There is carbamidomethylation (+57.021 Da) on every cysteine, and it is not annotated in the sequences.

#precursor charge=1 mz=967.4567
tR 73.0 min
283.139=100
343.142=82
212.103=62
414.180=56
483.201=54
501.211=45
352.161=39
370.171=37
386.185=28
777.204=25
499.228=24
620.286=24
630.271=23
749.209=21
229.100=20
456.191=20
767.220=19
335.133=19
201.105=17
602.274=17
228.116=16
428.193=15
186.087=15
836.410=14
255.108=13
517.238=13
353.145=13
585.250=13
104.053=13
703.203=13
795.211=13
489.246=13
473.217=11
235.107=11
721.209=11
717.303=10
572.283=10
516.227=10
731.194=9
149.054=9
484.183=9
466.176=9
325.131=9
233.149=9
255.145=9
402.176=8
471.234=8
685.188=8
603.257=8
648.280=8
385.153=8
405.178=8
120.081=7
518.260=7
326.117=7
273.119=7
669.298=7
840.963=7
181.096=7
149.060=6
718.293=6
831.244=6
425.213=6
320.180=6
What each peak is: 104.053: immonium M, 120.081: immonium F, 201.105: a2, 229.100: b2, 233.149: y2, 255.108: NAS-H2O internal, 273.119: NAS internal, 283.139: PNA internal, 320.180: y3, 343.142: b3, 370.171: PNAS internal, 386.185: a4, 414.180: b4, 473.217: a5, 483.201: b5-H2O, 484.183: b5-NH3, 501.211: b5, 517.238: PNASF internal, 620.286: a6, 630.271: b6-H2O, 648.280: b6, 717.303: b7-H2O, 836.410: y8
Proposed sequence: MPNASFSTL
Confidence: 99%
Formula: C42H66N10O14S
Monoisotopic mass: 966.4481 Da
Matched intensity: 52%
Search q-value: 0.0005
Neutral mass: 966.449 Da
Order not fixed by the main ion series: T8-L9

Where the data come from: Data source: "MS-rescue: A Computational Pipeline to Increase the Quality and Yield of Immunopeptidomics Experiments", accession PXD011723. organism=Homo sapiens. No protease step here; the peptides were measured undigested. These spectra were measured on Orbitrap Fusion Lumos.